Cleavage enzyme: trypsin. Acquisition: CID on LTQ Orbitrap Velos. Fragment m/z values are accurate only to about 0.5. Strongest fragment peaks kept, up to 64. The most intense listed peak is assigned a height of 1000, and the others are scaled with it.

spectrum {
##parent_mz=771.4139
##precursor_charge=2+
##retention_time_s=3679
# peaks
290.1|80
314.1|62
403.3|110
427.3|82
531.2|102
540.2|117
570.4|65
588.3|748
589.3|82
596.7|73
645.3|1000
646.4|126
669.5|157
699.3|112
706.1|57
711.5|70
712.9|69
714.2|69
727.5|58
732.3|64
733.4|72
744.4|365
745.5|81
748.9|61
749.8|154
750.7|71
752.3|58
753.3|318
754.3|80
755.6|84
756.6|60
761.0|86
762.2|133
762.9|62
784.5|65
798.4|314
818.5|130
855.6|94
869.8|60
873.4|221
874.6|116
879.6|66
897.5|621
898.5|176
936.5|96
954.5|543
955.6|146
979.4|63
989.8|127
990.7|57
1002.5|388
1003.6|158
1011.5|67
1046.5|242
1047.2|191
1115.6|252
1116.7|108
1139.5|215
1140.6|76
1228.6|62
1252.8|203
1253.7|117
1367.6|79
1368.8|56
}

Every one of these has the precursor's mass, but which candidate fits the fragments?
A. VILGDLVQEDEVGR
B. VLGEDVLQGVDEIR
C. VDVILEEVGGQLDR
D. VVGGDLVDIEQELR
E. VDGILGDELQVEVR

It is C, VDVILEEVGGQLDR. Matched b and y ion counts: 1 for A, 1 for B, 21 for C, 2 for D and 3 for E.

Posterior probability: 99%
Assignments: y6+ 645.3; y5+ 588.3; b8+ 897.5; b9+ 954.5; y9+ 1002.5; y7+ 744.4; b7+ 798.4; y10+ 1115.6; y8+ 873.4; b11+ 1139.5; b12+ 1252.8; b8+ M+1 898.5; y9+ M+1 1003.6; b6+ 669.5; b9+ M+1 955.6; p-H2O++ 762.2; y6+ M+1 646.4; b12+ M+1 1253.7; b5+ 540.2; y3+ 403.3; y10+ M+1 1116.7; y4+ 531.2; b9-H2O+ 936.5; y5+ M+1 589.3; b4+ 427.3; y7+ M+1 745.5; y2+ 290.1; b13+ 1367.6; b11+ M+1 1140.6; y13-H2O++ 712.9; b10+ 1011.5; b8-H2O+ 879.6; y5-H2O+ 570.4; y11+ 1228.6; b3+ 314.1; b13+ M+1 1368.8